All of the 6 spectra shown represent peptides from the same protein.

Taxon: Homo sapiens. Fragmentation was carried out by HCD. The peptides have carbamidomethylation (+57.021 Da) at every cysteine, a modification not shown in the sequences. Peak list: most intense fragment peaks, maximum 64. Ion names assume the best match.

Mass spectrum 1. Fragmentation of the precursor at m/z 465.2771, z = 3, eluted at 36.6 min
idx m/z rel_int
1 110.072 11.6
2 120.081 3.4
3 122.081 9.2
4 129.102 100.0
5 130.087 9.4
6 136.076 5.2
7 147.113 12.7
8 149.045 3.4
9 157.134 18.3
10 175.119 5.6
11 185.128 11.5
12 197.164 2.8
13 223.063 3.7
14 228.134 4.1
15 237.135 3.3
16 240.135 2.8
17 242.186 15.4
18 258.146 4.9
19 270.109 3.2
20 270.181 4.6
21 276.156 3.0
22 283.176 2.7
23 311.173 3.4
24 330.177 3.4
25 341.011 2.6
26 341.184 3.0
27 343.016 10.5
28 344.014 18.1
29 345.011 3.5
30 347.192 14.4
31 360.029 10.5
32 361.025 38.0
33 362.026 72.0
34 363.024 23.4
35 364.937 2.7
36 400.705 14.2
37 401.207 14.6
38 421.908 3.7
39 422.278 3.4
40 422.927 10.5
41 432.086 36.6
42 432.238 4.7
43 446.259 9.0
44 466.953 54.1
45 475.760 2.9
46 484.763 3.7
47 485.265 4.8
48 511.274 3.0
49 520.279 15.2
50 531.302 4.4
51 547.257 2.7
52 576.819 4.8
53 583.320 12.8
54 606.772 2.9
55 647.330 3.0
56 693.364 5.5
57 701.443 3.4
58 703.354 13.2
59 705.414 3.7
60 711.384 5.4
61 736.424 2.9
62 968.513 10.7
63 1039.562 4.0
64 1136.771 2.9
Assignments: 147.113: y1 | 276.156: y2 | 347.192: y3 | 446.259: y4 | 583.320: y5 | 711.384: y6 | 968.513: y9 | 484.763: y9(2+) | 1039.562: y10 | 520.279: y10(2+) | 576.819: y11(2+) | 242.186: b2 | 129.102: y1-18 | 130.087: y1-17 | 258.146: y2-18 | 693.364: y6-18 | 475.760: y9-18(2+) | 511.274: y10-18(2+) | 110.072: imm H
Suggested sequence: IKLAGSLQHVAEK
Match probability: 0.99
Runners-up: none

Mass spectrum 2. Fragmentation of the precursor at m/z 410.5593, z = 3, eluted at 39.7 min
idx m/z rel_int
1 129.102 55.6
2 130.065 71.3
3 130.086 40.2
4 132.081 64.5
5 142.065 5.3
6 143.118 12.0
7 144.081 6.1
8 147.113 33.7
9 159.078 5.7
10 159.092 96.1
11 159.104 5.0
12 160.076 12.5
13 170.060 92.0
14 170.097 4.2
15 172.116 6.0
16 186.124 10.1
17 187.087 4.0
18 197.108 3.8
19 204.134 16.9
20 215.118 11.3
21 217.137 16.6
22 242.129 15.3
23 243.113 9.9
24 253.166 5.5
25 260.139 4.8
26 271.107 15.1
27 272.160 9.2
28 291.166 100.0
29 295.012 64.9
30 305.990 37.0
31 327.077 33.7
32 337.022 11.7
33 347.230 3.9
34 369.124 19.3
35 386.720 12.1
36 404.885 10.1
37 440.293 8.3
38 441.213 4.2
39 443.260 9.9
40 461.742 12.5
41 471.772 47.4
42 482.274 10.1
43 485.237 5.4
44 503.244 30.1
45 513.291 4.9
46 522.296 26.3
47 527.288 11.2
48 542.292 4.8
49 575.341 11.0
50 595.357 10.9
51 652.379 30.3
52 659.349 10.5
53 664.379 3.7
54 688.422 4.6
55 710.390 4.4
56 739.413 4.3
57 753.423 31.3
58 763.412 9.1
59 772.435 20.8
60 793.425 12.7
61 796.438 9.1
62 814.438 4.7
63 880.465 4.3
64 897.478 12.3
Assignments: 147.113: y1 | 204.134: y2 | 291.166: y3 | 503.244: y5 | 659.349: y6 | 772.435: y7 | 386.720: y7(2+) | 443.260: y8(2+) | 471.772: y9(2+) | 522.296: y10(2+) | 542.292: b10(2+) | 129.102: y1-18 | 130.086: y1-17 | 186.124: y2-18 | 485.237: y5-18 | 513.291: y10-18(2+) | 710.390: b6-17 | 461.742: b8-17(2+) | 260.139: a2 | 404.885: precursor-17(3+) | 272.160: internal-TGL | 482.274: internal-LRPD | 159.092: imm W
Suggested sequence: WTGLLRPDSGK
Match probability: 0.99
Runners-up: none

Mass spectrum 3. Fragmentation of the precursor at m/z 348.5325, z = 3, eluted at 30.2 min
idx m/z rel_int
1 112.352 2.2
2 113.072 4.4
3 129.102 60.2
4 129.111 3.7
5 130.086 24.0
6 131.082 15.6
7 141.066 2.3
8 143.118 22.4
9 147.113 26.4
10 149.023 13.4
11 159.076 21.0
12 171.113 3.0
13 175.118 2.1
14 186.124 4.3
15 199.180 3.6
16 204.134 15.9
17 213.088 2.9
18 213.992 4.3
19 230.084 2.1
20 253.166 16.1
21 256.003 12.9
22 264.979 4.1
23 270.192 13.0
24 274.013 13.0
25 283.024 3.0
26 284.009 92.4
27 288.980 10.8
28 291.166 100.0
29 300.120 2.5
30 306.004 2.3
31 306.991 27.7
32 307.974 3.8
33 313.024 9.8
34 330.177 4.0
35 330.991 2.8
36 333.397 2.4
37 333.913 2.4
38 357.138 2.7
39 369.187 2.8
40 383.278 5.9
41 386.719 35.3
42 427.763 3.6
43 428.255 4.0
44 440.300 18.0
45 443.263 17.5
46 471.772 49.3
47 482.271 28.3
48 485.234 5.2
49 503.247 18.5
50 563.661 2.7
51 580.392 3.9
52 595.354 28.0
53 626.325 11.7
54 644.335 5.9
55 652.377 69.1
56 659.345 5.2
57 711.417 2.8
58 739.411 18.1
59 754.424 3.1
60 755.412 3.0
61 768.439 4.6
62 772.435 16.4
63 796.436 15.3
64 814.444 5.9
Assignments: 147.113: y1 | 204.134: y2 | 291.166: y3 | 503.247: y5 | 659.345: y6 | 330.177: y6(2+) | 772.435: y7 | 386.719: y7(2+) | 443.263: y8(2+) | 471.772: y9(2+) | 159.076: b2 | 129.102: y1-18 | 130.086: y1-17 | 186.124: y2-18 | 485.234: y5-18 | 754.424: y7-18 | 141.066: b2-18 | 131.082: a2 | 300.120: internal-PDS | 357.138: internal-PDSG | 369.187: internal-RPD | 383.278: internal-LLR | 440.300: internal-GLLR | 482.271: internal-LRPD
Suggested sequence: TGLLRPDSGK
Match probability: 0.99
Runners-up: none

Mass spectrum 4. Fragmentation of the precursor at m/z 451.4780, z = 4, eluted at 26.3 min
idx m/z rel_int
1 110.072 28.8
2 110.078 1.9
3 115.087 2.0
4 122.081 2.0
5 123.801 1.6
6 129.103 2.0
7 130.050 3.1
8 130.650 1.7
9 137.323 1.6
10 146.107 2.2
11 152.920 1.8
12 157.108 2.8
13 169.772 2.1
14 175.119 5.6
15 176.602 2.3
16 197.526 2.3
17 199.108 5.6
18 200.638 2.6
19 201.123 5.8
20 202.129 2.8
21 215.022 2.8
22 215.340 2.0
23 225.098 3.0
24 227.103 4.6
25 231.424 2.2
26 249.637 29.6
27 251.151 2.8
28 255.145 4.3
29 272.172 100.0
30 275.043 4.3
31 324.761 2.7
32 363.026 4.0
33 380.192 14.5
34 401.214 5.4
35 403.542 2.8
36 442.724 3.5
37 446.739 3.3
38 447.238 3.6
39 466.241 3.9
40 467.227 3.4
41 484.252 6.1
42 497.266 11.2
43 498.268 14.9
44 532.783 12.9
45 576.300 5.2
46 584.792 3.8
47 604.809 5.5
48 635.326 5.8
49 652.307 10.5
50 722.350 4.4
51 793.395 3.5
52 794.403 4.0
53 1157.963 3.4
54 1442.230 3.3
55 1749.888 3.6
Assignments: 175.119: y1 | 272.172: y2 | 401.214: y3 | 498.268: y4 | 249.637: y4(2+) | 635.326: y5 | 446.739: y7(2+) | 497.266: y8(2+) | 532.783: y9(2+) | 576.300: y10(2+) | 604.809: y11(2+) | 403.542: y11(3+) | 130.050: b1 | 380.192: b3 | 467.227: b4 | 652.307: b6 | 584.792: b11(2+) | 157.108: y1-18 | 255.145: y2-17 | 199.108: internal-PE-28 | 225.098: internal-HS | 227.103: internal-PE | 251.151: internal-LH | 466.241: internal-LHSQ | 110.072: imm H | 447.238: y7(2+) 13C
Suggested sequence: [Acetyl]-SLHSQGSATTRHPEPR
Match probability: 0.99
Runners-up: none

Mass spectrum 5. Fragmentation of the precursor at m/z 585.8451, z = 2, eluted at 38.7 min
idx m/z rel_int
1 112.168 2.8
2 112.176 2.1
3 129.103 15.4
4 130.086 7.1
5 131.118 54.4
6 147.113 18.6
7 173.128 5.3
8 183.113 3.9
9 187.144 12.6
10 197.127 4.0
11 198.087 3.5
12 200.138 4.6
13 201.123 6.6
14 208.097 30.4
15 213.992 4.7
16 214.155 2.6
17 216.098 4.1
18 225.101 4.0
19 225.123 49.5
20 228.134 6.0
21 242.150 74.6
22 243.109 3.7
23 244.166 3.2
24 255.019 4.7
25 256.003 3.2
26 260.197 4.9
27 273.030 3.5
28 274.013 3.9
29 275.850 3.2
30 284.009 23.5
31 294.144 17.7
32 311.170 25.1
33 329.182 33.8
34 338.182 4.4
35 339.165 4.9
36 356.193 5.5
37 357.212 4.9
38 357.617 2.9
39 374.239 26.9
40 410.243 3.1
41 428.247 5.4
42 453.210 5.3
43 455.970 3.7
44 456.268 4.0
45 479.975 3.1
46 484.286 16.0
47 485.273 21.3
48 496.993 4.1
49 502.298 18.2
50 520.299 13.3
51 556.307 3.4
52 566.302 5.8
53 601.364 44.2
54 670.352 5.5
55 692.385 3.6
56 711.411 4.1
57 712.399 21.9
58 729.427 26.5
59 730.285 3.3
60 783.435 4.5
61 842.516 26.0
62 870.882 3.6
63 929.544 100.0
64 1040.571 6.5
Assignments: 147.113: y1 | 260.197: y2 | 374.239: y3 | 502.298: y4 | 601.364: y5 | 729.427: y6 | 842.516: y7 | 929.544: y8 | 242.150: b2 | 329.182: b3 | 129.103: y1-18 | 130.086: y1-17 | 357.212: y3-17 | 484.286: y4-18 | 485.273: y4-17 | 712.399: y6-17 | 456.268: y8-18(2+) | 1040.571: y9-17 | 520.299: y9-18(2+) | 225.123: b2-17 | 311.170: b3-18 | 214.155: a2 | 173.128: internal-SL-28 | 183.113: internal-SL-18 | 198.087: internal-QS-18 | 200.138: internal-QV-28 | 201.123: internal-SL | 216.098: internal-QS | 228.134: internal-QV | 243.109: internal-QN | 356.193: internal-QVQ | 428.247: internal-SLQV
Suggested sequence: LQSLQVQNIK
Match probability: 0.99
Runners-up: none

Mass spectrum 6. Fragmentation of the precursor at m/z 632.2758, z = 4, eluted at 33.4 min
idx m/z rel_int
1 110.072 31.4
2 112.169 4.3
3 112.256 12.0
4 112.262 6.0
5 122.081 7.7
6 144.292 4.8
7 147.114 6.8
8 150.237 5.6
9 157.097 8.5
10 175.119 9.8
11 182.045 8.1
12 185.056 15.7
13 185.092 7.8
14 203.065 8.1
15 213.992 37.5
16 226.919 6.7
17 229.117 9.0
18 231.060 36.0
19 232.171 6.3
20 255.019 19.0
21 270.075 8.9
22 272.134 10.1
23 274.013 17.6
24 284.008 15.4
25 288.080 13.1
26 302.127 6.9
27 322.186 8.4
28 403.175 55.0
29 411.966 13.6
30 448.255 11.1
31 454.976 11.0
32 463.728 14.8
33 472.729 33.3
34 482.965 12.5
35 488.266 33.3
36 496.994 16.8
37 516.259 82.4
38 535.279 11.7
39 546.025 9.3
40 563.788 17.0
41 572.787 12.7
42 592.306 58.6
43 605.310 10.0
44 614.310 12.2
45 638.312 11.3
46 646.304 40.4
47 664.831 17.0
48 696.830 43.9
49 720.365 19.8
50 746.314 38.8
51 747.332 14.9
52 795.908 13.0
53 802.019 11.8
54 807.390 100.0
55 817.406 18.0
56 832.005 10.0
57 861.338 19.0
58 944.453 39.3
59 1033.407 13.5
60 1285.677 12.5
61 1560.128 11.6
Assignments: 175.119: y1 | 448.255: y4 | 535.279: y5 | 592.306: y6 | 720.365: y7 | 807.390: y8 | 944.453: y9 | 472.729: y9(2+) | 572.787: y11(2+) | 646.304: y12(2+) | 696.830: y13(2+) | 272.134: b2 | 403.175: b3 | 516.259: b4 | 746.314: b6 | 861.338: b7 | 463.728: y9-18(2+) | 563.788: y11-18(2+) | 614.310: y12-64(2+) | 664.831: y13-64(2+) | 488.266: a4 | 203.065: internal-DD-28 | 229.117: internal-LD | 231.060: internal-DD | 288.080: internal-DDG | 110.072: imm H
Suggested sequence: RDMLDDDGDTTM[Oxidation]SLHSQGSATTR
Match probability: 0.99
Runners-up: none

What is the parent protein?
C-type lectin domain family 1 member A (CLEC1A, Q8NC01).

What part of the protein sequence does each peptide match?
RDMLDDDGDTTMSLHSQGSATTR (9-31), SLHSQGSATTRHPEPR (21-36), LQSLQVQNIK (100-109), IKLAGSLQHVAEK (108-120), WTGLLRPDSGK (197-207), TGLLRPDSGK (198-207).

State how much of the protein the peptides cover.
The peptides include 60 of the 280 residues of the protein (21%).